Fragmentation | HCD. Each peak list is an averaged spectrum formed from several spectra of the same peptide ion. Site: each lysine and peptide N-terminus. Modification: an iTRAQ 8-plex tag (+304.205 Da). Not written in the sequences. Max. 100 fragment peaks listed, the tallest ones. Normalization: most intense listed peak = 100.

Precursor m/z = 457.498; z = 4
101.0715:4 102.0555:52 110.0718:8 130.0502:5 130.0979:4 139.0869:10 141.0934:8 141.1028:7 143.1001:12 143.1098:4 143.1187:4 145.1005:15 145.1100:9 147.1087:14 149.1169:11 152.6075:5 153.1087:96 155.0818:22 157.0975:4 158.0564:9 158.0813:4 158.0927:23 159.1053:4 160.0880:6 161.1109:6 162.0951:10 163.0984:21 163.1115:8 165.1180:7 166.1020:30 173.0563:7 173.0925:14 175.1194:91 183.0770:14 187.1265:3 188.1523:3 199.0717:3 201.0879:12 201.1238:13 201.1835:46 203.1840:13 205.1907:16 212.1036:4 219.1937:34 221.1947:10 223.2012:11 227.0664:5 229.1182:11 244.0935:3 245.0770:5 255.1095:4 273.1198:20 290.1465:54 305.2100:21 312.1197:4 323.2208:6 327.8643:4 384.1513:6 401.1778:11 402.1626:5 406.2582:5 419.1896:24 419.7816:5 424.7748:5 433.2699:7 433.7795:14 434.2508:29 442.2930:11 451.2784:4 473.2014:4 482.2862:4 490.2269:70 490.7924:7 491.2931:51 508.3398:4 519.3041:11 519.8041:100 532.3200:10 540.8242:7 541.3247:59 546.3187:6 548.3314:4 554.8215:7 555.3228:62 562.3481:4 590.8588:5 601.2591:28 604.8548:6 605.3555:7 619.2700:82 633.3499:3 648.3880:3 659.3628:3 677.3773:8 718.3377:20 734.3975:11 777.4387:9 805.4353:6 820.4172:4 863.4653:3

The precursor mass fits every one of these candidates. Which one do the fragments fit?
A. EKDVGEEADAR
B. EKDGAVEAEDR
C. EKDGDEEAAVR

EKDGAVEAEDR, labeled B.

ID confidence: 99%
Peak labels: {"y1+": 175.1194, "y2+": 290.1465, "y3+": 419.1896, "y4+": 490.2269, "y5+": 619.2700, "y6+": 718.3377, "b1+": 434.2508, "b2++": 433.7795, "b3++": 491.2931, "b4++": 519.8041, "b5++": 555.3228, "b6++": 604.8548, "y1-NH3+": 158.0927, "y2-NH3+": 273.1198, "y3-H2O+": 401.1778, "y3-NH3+": 402.1626, "y3-H2O++": 201.0879, "y4-NH3+": 473.2014, "y5-H2O+": 601.2591, "b2-H2O++": 424.7748, "b3-H2O++": 482.2862, "b5-H2O++": 546.3187, "a1+": 406.2582, "int DG": 173.0563, "int VE-CO": 201.1238, "int ED-H2O": 227.0664, "int VE": 229.1182, "int DGA": 244.0935, "int ED": 245.0770, "int KD": 548.3314, "int KDG": 605.3555, "imm(E)": 102.0555, "tag ion": 305.2100}